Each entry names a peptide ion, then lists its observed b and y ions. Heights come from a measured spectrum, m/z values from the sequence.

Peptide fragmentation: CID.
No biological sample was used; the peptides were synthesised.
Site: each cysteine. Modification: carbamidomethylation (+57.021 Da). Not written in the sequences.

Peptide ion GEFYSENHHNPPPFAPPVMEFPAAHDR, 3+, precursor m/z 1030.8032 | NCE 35
427.205	0.010 [y3]
482.693	0.030 [b8²⁺]
498.242	0.020 [y4]
608.244	0.030 [b10²⁺]
635.306	0.040 [y11²⁺]
656.771	0.050 [b11²⁺]
666.332	0.170 [y6]
683.832	0.940 [y12²⁺]
705.297	0.070 [b12²⁺]
719.351	0.050 [y13²⁺]
753.823	0.020 [b13²⁺]
813.400	0.190 [y7]
827.321	0.180 [b7]
841.411	0.060 [y15²⁺]
862.876	0.740 [b15²⁺]
889.938	0.230 [y16²⁺]
911.403	0.120 [b16²⁺]
938.464	1.000 [y17²⁺]
942.443	0.090 [y8]
959.929	0.010 [b17²⁺]
964.380	0.020 [b8]
995.486	0.110 [y18²⁺]
1009.463	0.060 [b18²⁺]
1064.015	0.020 [y19²⁺]
1073.483	0.120 [y9]
1074.983	0.090 [b19²⁺]
1101.438	0.070 [b9]
1139.505	0.070 [b20²⁺]
1172.552	0.040 [y10]
1189.566	0.050 [y21²⁺]
1213.039	0.120 [b21²⁺]
1215.481	0.620 [b10]
1269.604	0.150 [y11]
1297.603	0.050 [y23²⁺]
1312.534	0.070 [b11]
1332.602	0.020 [b24²⁺]
1366.657	0.630 [y12]
1437.694	0.070 [y13]
1458.645	0.070 [b26²⁺]
1653.708	0.020 [b14]
1681.816	0.030 [y15]
1724.745	0.200 [b15]

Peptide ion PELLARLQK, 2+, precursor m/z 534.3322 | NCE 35
227.103	0.667 [b2]
275.171	0.048 [y2]
340.187	0.492 [b3]
340.708	0.095 [b6²⁺]
388.255	0.111 [y3]
397.250	0.032 [b7²⁺]
421.285	0.540 [y7²⁺]
453.271	0.175 [b4]
461.279	0.286 [b8²⁺]
485.806	0.238 [y8²⁺]
524.308	0.238 [b5]
544.357	0.175 [y4]
615.394	0.698 [y5]
680.409	0.159 [b6]
728.478	0.698 [y6]
793.493	0.222 [b7]
841.562	1.000 [y7]
921.552	0.492 [b8]
970.604	0.127 [y8]

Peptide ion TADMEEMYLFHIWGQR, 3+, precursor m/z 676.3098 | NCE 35
288.119	0.050 [b3]
398.714	0.020 [y6²⁺]
419.159	0.010 [b4]
472.248	0.020 [y7²⁺]
528.791	0.050 [y8²⁺]
546.278	0.030 [y4]
548.202	0.020 [b5]
610.322	0.060 [y9²⁺]
659.362	0.040 [y5]
740.364	0.150 [y11²⁺]
741.326	0.040 [b12²⁺]
796.421	0.030 [y6]
804.885	0.230 [y12²⁺]
870.405	0.180 [y13²⁺]
927.919	1.000 [y14²⁺]
963.437	0.040 [y15²⁺]

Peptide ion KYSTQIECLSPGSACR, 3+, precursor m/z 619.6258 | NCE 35
324.150	0.400 [y6²⁺]
335.150	0.020 [y2]
361.198	0.020 [b6²⁺]
367.666	0.120 [y7²⁺]
379.198	0.010 [b3]
406.187	0.030 [y3]
424.208	0.010 [y8²⁺]
425.719	0.010 [b7²⁺]
480.245	0.040 [b4]
493.219	0.050 [y4]
504.223	0.040 [y9²⁺]
505.734	0.070 [b8²⁺]
550.240	0.150 [y5]
562.276	0.150 [b9²⁺]
568.745	0.030 [y10²⁺]
605.792	0.500 [b10²⁺]
608.304	0.290 [b5]
647.293	1.000 [y6]
654.319	0.050 [b11²⁺]
682.829	0.030 [b12²⁺]
721.388	0.060 [b6]
726.345	0.040 [b13²⁺]
734.325	0.220 [y7]
739.840	0.020 [y13²⁺]
761.864	0.020 [b14²⁺]
783.356	0.020 [y14²⁺]
841.879	0.030 [b15²⁺]
847.409	0.050 [y8]
850.430	0.040 [b7]
864.888	0.030 [y15²⁺]
1007.440	0.010 [y9]
1010.461	0.020 [b8]
1123.545	0.050 [b9]
1210.577	0.150 [b10]

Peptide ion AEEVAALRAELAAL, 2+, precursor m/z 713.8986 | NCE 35
274.176	0.030 [y3]
387.260	0.050 [y4]
429.198	0.020 [b4]
456.251	0.020 [b9²⁺]
500.235	0.010 [b5]
516.303	0.010 [y5]
520.772	0.020 [b10²⁺]
571.272	0.030 [b6]
577.314	0.120 [b11²⁺]
587.340	0.020 [y6]
612.833	0.510 [b12²⁺]
613.859	0.290 [y12²⁺]
648.351	1.000 [b13²⁺]
684.356	0.050 [b7]
743.441	0.050 [y7]
840.457	0.060 [b8]
856.525	0.030 [y8]
911.495	0.040 [b9]
927.562	0.030 [y9]
998.599	0.030 [y10]
1040.537	0.170 [b10]
1153.621	0.160 [b11]
1224.658	0.090 [b12]
1295.695	0.010 [b13]

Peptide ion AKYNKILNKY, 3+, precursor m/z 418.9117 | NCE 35
155.592	0.010 [y2²⁺]
182.081	0.040 [y1]
200.139	0.060 [b2]
303.174	0.010 [b5²⁺]
310.176	0.030 [y2]
325.697	0.070 [y5²⁺]
359.716	0.110 [b6²⁺]
363.203	0.010 [b3]
389.745	0.080 [y6²⁺]
424.219	0.050 [y3]
446.766	0.040 [y7²⁺]
528.298	1.000 [y8²⁺]
537.303	0.330 [y4]
592.345	0.060 [y9²⁺]
605.341	0.100 [b5]
650.387	0.050 [y5]
778.482	0.010 [y6]

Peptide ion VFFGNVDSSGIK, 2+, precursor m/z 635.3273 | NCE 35
247.144	0.220 [b2]
317.218	0.020 [y3]
394.213	0.060 [b3]
404.250	0.020 [y4]
451.234	0.030 [b4]
491.282	0.060 [y5]
512.259	0.640 [y10²⁺]
565.277	0.030 [b5]
585.793	0.170 [y11²⁺]
606.309	0.320 [y6]
664.345	0.070 [b6]
705.378	0.110 [y7]
779.372	0.030 [b7]
819.421	0.120 [y8]
876.442	0.390 [y9]
1023.511	1.000 [y10]
1123.542	0.050 [b11]
1170.579	0.020 [y11]

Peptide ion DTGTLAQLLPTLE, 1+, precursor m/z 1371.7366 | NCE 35
459.245	0.030 [y4]
572.329	0.060 [y5]
685.413	0.050 [y6]
687.331	0.020 [b7]
800.415	0.140 [b8]
813.472	0.030 [y7]
884.509	0.020 [y8]
913.499	1.000 [b9]
1010.552	0.010 [b10]
1111.599	0.060 [b11]
1155.662	0.020 [y11]
1224.683	0.380 [b12]

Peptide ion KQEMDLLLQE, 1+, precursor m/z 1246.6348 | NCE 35
517.244	0.033 [b4]
615.371	0.167 [y5]
632.271	0.367 [b5]
730.398	0.167 [y6]
745.355	0.333 [b6]
858.439	0.733 [b7]
861.439	0.133 [y7]
971.523	1.000 [b8]
1099.582	0.433 [b9]
1118.540	0.167 [y9]

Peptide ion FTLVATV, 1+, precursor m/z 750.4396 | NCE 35
362.207	0.086 [b3]
389.239	0.062 [y4]
461.276	0.420 [b4]
502.324	0.099 [y5]
532.313	0.679 [b5]
633.361	1.000 [b6]

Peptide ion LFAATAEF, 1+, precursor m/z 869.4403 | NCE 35
261.160	0.010 [b2]
295.129	0.030 [y2]
332.197	0.030 [b3]
403.234	0.030 [b4]
467.214	0.140 [y4]
504.282	0.090 [b5]
538.251	0.070 [y5]
575.319	0.480 [b6]
609.288	0.180 [y6]
704.361	1.000 [b7]
756.356	0.060 [y7]